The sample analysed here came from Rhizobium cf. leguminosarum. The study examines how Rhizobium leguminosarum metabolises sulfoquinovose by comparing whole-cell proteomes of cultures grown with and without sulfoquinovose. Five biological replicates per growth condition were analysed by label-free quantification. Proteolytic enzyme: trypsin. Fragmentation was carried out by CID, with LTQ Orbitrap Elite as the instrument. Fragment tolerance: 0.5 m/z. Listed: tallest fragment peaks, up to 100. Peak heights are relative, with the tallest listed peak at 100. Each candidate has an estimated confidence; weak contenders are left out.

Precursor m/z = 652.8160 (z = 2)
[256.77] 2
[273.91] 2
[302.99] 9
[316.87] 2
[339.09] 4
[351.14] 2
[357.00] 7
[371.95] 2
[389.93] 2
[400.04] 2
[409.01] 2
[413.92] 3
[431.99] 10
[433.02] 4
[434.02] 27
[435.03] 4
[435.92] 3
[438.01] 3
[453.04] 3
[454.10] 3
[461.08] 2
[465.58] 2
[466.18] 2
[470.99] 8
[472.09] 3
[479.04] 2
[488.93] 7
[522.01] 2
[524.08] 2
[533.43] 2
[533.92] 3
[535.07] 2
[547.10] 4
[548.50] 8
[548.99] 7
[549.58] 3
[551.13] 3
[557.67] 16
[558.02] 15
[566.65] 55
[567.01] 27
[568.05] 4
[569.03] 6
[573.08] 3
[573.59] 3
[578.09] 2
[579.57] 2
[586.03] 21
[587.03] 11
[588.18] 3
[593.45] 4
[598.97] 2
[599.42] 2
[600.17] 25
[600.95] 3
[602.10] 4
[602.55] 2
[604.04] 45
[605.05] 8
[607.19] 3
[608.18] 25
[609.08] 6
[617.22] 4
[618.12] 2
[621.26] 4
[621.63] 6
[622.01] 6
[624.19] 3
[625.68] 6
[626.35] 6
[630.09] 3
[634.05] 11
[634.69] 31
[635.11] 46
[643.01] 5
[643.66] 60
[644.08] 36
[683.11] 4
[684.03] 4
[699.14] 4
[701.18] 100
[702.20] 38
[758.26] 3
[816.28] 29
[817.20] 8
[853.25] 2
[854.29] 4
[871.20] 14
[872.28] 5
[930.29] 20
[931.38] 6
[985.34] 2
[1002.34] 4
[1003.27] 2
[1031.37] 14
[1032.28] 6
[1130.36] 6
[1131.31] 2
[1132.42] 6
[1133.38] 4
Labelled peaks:
* 302.99 = y2
* 434.02 = y3
* 547.10 = y4
* 701.18 = y6
* 816.28 = y7
* 930.29 = y8
* 1031.37 = y9
* 1132.42 = y10
* 566.65 = y10++
* 273.91 = b3
* 604.04 = b6
* 758.26 = b8
* 871.20 = b9
* 1002.34 = b10
* 1130.36 = b11
* 557.67 = y10-H2O++
* 357.00 = b4-H2O
* 470.99 = b5-H2O
* 586.03 = b6-H2O
* 683.11 = b7-H2O
* 853.25 = b9-H2O
* 854.29 = b9-NH3
* 985.34 = b10-NH3
* 461.08 = a5
* 643.66 = prec-H2O++
* 435.03 = y3 isotope
* 605.05 = b6 isotope
* 702.20 = y6 isotope
* 817.20 = y7 isotope
* 872.28 = b9 isotope
* 931.38 = y8 isotope
* 1003.27 = b10 isotope
* 1032.28 = y9 isotope
* 1131.31 = b11 isotope
* 1133.38 = y10 isotope
Rank 1: TATTNDPGLMQR [99%]
Modified residues: none
Intensity explained: 56%
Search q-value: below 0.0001
Order taken from the database: T1-A2, P7-G8